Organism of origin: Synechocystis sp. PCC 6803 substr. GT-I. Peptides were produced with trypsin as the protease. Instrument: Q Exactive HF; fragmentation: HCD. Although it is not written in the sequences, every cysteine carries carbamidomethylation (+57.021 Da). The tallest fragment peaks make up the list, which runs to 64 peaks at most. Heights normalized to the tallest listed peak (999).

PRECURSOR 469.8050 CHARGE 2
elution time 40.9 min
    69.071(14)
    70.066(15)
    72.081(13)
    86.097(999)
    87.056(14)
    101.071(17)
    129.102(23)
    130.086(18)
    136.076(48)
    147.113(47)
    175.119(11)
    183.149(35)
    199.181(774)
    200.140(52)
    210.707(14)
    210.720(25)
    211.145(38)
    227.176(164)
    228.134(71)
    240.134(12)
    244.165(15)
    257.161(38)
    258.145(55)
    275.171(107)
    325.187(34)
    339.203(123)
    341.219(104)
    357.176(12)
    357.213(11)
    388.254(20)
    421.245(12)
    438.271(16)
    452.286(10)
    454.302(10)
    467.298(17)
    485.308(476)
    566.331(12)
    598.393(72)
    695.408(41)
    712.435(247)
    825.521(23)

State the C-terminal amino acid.
It is lysine (K).

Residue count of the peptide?
Its length is 8 residues.

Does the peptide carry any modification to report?
No modifications to list.

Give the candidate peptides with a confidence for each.
LINLPIQK
Estimated confidence: very high, 99%

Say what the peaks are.
70.066 = imm. P | 86.097 = imm. L/I | 87.056 = imm. N | 101.071 = imm. Q | 129.102 = y1-H2O | 130.086 = y1-NH3 | 147.113 = y1 | 183.149 = int. LP-CO | 199.181 = a2 | 200.140 = int. IN-CO | 211.145 = int. LP | 227.176 = b2 | 228.134 = int. IN | 257.161 = y2-H2O | 258.145 = y2-NH3 | 275.171 = y2 | 325.187 = int. NLP | 339.203 = int. PIQ | 341.219 = b3 | 388.254 = y3 | 438.271 = int. INLP | 452.286 = int. LPIQ | 454.302 = b4 | 467.298 = y4-H2O | 485.308 = y4 | 598.393 = y5 | 695.408 = y6-NH3 | 712.435 = y6 | 825.521 = y7

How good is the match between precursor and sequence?
From the calculated m/z, 469.8053, an error of -0.6 ppm follows.